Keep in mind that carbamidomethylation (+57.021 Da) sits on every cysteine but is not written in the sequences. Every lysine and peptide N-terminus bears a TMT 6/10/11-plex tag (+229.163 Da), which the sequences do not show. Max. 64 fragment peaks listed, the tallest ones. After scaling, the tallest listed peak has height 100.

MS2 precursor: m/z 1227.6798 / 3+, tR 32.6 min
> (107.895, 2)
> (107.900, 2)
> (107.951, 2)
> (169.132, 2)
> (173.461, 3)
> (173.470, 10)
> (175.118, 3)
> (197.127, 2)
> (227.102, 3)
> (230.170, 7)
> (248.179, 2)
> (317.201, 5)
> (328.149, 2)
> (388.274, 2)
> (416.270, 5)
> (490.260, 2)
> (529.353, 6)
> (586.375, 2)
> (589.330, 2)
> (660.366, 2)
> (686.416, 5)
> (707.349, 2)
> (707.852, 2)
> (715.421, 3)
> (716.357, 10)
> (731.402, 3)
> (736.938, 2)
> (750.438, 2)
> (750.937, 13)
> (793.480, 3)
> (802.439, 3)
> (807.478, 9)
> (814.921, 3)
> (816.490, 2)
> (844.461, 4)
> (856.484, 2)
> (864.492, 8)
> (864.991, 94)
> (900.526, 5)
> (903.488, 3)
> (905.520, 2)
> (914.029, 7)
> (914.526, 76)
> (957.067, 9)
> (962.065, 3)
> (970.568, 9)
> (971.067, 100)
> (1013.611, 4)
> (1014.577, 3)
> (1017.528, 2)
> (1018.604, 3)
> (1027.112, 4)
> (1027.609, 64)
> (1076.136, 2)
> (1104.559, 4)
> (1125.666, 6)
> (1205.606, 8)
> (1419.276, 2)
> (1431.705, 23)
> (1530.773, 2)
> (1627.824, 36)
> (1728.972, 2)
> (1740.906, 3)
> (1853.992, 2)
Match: SVLGEEGLKEIDVIIPVPETSNTAAAVVSER
How sure: firm, 99%
Modifications: only the fixed ones; Precursor mass error: -3.1 ppm; Cleavages seen: 25 of 30; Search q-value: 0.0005; From protein: Amidophosphoribosyltransferase (CTHT_0062440, G0SE51); Location: 296-326; Species: Chaetomium thermophilum; Order not fixed by the main ion series: G7-K9, P18-E19, V28-E30
Identified fragments:
* 169.132 = internal PV-CO
* 175.118 = y1
* 197.127 = internal PV
* 227.102 = internal PE
* 230.170 = tag ion
* 317.201 = b1
* 328.149 = internal PET
* 388.274 = a2
* 416.270 = b2
* 490.260 = y4
* 529.353 = b3
* 586.375 = b4
* 589.330 = y5
* 660.366 = y6
* 686.416 = b9++
* 707.349 = y14-H2O++
* 707.852 = y14-H2O++ isotope
* 715.421 = b5
* 716.357 = y14++
* 731.402 = y7
* 750.937 = b10++
* 802.439 = y8
* 807.478 = b11++
* 844.461 = b6
* 856.484 = b12-NH3++
* 864.991 = b12++
* 903.488 = y9
* 905.520 = b13-H2O++
* 914.526 = b13++
* 962.065 = b14-H2O++
* 971.067 = b14++
* 1017.528 = y10
* 1018.604 = b15-H2O++
* 1027.609 = b15++
* 1076.136 = b16++
* 1104.559 = y11
* 1125.666 = b17++
* 1205.606 = y12
* 1431.705 = y14
* 1530.773 = y15
* 1627.824 = y16
* 1728.972 = b12
* 1740.906 = y17
* 1853.992 = y18

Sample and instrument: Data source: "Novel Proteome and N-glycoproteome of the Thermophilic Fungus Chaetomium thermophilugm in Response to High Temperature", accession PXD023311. Material from Thermochaetoides thermophila was analysed. Experimental condition: strain: CGMCC 3.17990; material: mycelium; medium: CCM medium; time: 3 days growth; temperature: 30, 50 and 55 °C mixed in one TMT set; fraction: 16. The protease here was trypsin. Instrument used: Q Exactive Plus. Fragmentation used: HCD.